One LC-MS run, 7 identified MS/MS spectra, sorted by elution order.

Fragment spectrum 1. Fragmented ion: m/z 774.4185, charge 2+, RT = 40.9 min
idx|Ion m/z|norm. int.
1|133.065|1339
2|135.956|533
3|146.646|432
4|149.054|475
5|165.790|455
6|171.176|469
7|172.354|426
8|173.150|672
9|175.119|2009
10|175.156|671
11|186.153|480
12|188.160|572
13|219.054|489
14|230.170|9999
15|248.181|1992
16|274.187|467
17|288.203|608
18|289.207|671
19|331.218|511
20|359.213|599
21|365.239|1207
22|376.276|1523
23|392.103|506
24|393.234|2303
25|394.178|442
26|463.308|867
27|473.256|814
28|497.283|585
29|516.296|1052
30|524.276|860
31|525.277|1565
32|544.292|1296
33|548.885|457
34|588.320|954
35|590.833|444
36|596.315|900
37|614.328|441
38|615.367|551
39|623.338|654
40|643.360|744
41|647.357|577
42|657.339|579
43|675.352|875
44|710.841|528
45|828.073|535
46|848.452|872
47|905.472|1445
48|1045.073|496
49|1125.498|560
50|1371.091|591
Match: [TMT6plex]-ENAVGPQC[Carbamidomethyl]SK[TMT6plex] - 99%
Mods: a TMT 6/10/11-plex tag on the N-terminus, carbamidomethylation on C8 and a TMT 6/10/11-plex tag on K10
Elemental formula: C59[13C]8H112N16[15N]2O21S
Monoisotopic mass: 1546.8179 Da
Taxon: Mus musculus
Assignments: y(1) 376.28; y(2) 463.31; y(3) 623.34; y(5) 848.45; y(6) 905.47; b(1) 359.21; b(2) 473.26; b(3) 544.29; b(4) 643.36; a(1) 331.22; a(3) 516.30; a(4) 615.37; intact tag 230.17

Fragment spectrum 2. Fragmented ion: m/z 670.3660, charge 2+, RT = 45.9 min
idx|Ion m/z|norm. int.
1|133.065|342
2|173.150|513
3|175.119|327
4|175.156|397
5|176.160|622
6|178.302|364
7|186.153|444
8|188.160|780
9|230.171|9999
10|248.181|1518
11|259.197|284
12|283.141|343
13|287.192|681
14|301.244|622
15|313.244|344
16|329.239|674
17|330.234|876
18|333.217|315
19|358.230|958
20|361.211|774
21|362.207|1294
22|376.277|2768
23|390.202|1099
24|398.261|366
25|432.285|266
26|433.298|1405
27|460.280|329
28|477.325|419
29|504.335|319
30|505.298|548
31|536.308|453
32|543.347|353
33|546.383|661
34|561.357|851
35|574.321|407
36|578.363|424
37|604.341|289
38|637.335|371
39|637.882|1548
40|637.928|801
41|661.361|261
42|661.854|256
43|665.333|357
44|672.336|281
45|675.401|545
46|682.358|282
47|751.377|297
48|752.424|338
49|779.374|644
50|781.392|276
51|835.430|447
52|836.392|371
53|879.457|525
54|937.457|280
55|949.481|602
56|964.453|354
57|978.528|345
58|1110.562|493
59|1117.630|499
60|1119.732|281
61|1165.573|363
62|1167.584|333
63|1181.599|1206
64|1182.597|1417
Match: [TMT6plex]-GAFC[Carbamidomethyl]NGQK[TMT6plex] - 99%
Mods: a TMT 6/10/11-plex tag on the N-terminus, carbamidomethylation on C4 and a TMT 6/10/11-plex tag on K8
Elemental formula: C52[13C]8H96N14[15N]2O16S
Monoisotopic mass: 1338.7120 Da
Taxon: Mus musculus
Assignments: y(1) 376.28; y(2) 504.34; y(3) 561.36; y(4) 675.40; y(5) 835.43; b(1) 287.19; b(2) 358.23; b(3) 505.30; b(4) 665.33; b(5) 779.37; b(6) 836.39; b(7) 964.45; y(3)-H2O 543.35; a(1) 259.20; a(2) 330.23; a(4) 637.34; a(5) 751.38; prec-H2O++ 661.36; prec-NH3++ 661.85; intact tag 230.17

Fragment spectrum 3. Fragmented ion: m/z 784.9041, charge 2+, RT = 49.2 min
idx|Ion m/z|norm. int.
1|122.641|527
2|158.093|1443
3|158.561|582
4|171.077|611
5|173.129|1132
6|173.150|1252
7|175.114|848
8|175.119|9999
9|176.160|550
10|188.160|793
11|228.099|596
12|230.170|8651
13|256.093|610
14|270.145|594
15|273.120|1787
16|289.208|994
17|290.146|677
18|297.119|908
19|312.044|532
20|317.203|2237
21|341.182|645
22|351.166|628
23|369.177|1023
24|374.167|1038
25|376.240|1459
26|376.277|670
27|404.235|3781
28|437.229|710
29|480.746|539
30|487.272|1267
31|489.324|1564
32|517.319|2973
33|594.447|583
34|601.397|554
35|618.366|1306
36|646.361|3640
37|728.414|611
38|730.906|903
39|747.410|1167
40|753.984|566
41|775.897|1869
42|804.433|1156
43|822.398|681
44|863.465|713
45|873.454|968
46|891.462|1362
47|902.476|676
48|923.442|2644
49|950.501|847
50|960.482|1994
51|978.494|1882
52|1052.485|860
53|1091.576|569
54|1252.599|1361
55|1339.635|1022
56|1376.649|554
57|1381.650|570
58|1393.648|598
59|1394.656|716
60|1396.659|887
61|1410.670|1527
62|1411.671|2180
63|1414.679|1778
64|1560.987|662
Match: [TMT6plex]-SSLETGSSLSTDR - 99%
Mods: a TMT 6/10/11-plex tag on the N-terminus
Elemental formula: C60[13C]4H110N17[15N]O27
Monoisotopic mass: 1567.7892 Da
Taxon: Mus musculus
Assignments: y(1) 175.12; y(2) 290.15; y(8) 822.40; y(9) 923.44; y(10) 1052.49; y(12) 1252.60; b(1) 317.20; b(2) 404.24; b(3) 517.32; b(4) 646.36; b(5) 747.41; b(6) 804.43; b(7) 891.46; b(8) 978.49; b(9) 1091.58; y(1)-NH3 158.09; y(2)-NH3 273.12; y(3)-NH3 374.17; b(7)-H2O 873.45; b(8)-H2O 960.48; a(1) 289.21; a(2) 376.24; a(3) 489.32; a(4) 618.37; a(7) 863.47; a(8) 950.50; prec-H2O++ 775.90; intact tag 230.17

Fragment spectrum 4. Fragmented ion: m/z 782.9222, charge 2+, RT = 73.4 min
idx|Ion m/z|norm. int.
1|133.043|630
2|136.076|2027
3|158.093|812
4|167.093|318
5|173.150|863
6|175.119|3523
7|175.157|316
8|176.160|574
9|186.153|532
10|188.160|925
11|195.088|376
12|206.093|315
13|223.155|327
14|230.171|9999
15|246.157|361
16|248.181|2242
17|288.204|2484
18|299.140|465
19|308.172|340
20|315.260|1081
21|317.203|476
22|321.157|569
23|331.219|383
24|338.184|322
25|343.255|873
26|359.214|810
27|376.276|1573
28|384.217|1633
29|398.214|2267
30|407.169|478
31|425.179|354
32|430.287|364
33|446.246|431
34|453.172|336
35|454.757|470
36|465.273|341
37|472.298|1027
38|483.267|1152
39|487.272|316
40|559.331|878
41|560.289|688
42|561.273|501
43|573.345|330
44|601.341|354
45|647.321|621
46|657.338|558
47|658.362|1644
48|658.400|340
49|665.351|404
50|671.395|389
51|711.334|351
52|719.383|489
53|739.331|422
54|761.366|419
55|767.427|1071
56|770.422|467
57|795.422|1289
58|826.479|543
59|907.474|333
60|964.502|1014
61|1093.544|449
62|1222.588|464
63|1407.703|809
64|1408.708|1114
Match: [TMT6plex]-IEEGHIGVYYR - 99%
Mods: a TMT 6/10/11-plex tag on the N-terminus
Elemental formula: C69[13C]4H110N17[15N]O20
Monoisotopic mass: 1563.8248 Da
Taxon: Mus musculus
Assignments: y(1) 175.12; y(2) 338.18; y(5) 657.34; y(6) 770.42; y(7) 907.47; y(8) 964.50; y(9) 1093.54; y(10) 1222.59; b(1) 343.26; b(2) 472.30; b(3) 601.34; b(4) 658.36; b(5) 795.42; b(5)++ 398.21; b(6)++ 454.76; b(7)++ 483.27; y(1)-NH3 158.09; y(2)-NH3 321.16; a(1) 315.26; a(3) 573.35; a(5) 767.43; int GHI 308.17; int EEGH 453.17; imm. Y 136.08; intact tag 230.17

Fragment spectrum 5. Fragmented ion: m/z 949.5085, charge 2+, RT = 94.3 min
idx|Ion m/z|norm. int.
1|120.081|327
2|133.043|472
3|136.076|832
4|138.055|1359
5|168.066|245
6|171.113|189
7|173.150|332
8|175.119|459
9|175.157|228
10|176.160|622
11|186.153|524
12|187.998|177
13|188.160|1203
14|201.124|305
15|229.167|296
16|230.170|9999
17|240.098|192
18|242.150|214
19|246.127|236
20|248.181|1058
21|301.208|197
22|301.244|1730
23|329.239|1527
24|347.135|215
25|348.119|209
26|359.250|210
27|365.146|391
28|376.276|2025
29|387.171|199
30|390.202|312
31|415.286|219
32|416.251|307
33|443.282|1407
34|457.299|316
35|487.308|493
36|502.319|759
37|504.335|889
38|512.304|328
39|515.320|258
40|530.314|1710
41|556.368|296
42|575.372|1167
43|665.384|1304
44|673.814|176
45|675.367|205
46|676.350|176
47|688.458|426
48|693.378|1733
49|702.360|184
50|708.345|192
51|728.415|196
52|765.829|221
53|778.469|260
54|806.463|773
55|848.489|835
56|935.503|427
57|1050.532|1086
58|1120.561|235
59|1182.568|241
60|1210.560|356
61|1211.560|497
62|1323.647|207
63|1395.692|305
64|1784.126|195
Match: [TMT6plex]-VNSYIEDC[Carbamidomethyl]IAQK[TMT6plex] - 99%
Mods: a TMT 6/10/11-plex tag on the N-terminus, carbamidomethylation on C8 and a TMT 6/10/11-plex tag on K12
Elemental formula: C77[13C]8H138N18[15N]2O26S
Monoisotopic mass: 1897.0021 Da
Taxon: Mus musculus
Assignments: y(1) 376.28; y(2) 504.34; y(3) 575.37; y(4) 688.46; y(5) 848.49; b(1) 329.24; b(2) 443.28; b(3) 530.31; b(4) 693.38; b(5) 806.46; b(6) 935.50; b(7) 1050.53; b(8) 1210.56; b(9) 1323.65; y(1)-NH3 359.25; y(2)-NH3 487.31; b(3)-H2O 512.30; b(4)-H2O 675.37; b(4)-NH3 676.35; a(1) 301.24; a(2) 415.29; a(3) 502.32; a(4) 665.38; a(5) 778.47; a(8) 1182.57; int NSY-H2O 347.14; int NSY 365.15; imm. C(cam) 133.04; imm. Y 136.08; intact tag 230.17; b(8) isotope 1211.56

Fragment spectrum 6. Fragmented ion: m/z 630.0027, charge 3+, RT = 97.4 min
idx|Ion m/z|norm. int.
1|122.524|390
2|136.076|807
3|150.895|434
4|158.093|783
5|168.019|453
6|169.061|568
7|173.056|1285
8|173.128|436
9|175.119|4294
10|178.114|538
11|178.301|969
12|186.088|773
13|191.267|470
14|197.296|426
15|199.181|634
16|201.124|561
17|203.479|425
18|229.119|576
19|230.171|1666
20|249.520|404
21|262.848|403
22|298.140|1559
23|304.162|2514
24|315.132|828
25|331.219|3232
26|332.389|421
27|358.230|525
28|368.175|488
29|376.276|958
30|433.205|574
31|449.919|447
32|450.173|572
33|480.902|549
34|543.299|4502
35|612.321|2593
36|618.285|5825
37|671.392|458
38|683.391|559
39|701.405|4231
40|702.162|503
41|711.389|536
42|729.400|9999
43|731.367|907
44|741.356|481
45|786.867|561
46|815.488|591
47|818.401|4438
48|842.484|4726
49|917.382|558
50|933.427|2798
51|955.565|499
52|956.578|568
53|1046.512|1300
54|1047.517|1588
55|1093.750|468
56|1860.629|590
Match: [TMT6plex]-TPDSVIIDSLGQEER - 99%
Mods: a TMT 6/10/11-plex tag on the N-terminus
Elemental formula: C77[13C]4H135N20[15N]O30
Monoisotopic mass: 1886.9788 Da
Taxon: Mus musculus
Assignments: y(1) 175.12; y(2) 304.16; y(3) 433.21; y(5) 618.29; y(6) 731.37; y(7) 818.40; y(8) 933.43; y(9) 1046.51; b(1) 331.22; b(3) 543.30; b(5) 729.40; b(6) 842.48; b(7) 955.57; y(1)-NH3 158.09; b(4)-H2O 612.32; b(5)-H2O 711.39; a(5) 701.41; int SL-CO 173.13; int GQ 186.09; int SL 201.12; int ID 229.12; int GQE 315.13; intact tag 230.17; y(9) isotope 1047.52

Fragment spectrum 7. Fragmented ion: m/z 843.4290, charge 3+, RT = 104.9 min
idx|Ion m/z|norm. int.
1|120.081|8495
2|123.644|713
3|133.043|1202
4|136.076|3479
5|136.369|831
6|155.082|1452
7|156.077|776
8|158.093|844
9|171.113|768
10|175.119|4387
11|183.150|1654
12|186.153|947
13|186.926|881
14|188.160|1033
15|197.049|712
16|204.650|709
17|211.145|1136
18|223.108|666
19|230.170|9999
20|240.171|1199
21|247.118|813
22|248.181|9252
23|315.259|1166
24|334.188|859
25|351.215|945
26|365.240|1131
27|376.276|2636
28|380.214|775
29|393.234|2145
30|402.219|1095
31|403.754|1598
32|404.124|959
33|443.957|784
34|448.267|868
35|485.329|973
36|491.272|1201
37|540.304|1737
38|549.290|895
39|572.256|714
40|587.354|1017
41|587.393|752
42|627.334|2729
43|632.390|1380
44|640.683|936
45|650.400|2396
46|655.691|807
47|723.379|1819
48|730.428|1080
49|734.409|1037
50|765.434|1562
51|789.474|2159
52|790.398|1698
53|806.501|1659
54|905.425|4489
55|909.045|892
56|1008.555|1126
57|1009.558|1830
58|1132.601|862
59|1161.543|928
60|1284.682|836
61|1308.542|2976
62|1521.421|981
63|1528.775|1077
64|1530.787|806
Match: [TMT6plex]-YFSYDC[Carbamidomethyl]GADFPGIPLAPPRR - 90%
Mods: a TMT 6/10/11-plex tag on the N-terminus and carbamidomethylation on C6
Elemental formula: C114[13C]4H171N28[15N]O31S
Monoisotopic mass: 2527.2521 Da
Taxon: Mus musculus
Assignments: y(1) 175.12; y(7) 806.50; y(7)++ 403.75; b(1) 393.23; b(2) 540.30; b(3) 627.33; b(4) 790.40; b(5) 905.43; b(9) 1308.54; y(1)-NH3 158.09; y(7)-NH3 789.47; a(1) 365.24; int PPR 351.22; int DC[Carbamidomethyl]GA 404.12; int PLAPPR 632.39; imm. F 120.08; imm. C(cam) 133.04; imm. Y 136.08; intact tag 230.17

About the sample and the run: Organism of origin: Mus musculus. Sample details: material: spinal cord, Triton X-100 insoluble fraction; extract: 0.5% Triton X-100 insoluble fraction. The protease used was trypsin. The instrument in this experiment was Orbitrap Fusion Lumos.